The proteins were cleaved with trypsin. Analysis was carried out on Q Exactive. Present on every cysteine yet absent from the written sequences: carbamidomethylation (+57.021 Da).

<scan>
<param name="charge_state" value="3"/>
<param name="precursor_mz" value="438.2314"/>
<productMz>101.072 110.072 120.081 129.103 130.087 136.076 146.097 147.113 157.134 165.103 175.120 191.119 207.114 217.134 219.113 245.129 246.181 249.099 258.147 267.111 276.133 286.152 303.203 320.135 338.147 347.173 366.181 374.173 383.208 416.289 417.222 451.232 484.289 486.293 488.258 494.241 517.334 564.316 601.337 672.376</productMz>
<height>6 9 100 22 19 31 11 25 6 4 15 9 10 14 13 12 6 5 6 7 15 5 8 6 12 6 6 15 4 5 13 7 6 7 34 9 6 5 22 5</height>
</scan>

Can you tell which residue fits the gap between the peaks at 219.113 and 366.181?
With a residue mass of 147.068, phenylalanine (F) matches the gap of 147.068.

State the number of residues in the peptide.
Residue count: 11.

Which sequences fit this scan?
FAFQFALANQR [99%]

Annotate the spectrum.
101.072 is Imm-Q | 120.081 is Imm-F | 175.120 is y1 | 191.119 is a2 | 219.113 is b2 | 276.133 is FQ internal | 286.152 is y2-NH3 | 347.173 is AFQ internal | 366.181 is b3 | 417.222 is y3 | 488.258 is y4 | 494.241 is b4 | 601.337 is y5 | 672.376 is y6

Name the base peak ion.
The peak at m/z 120.081 comes from Imm-F, that is, the immonium ion of phenylalanine.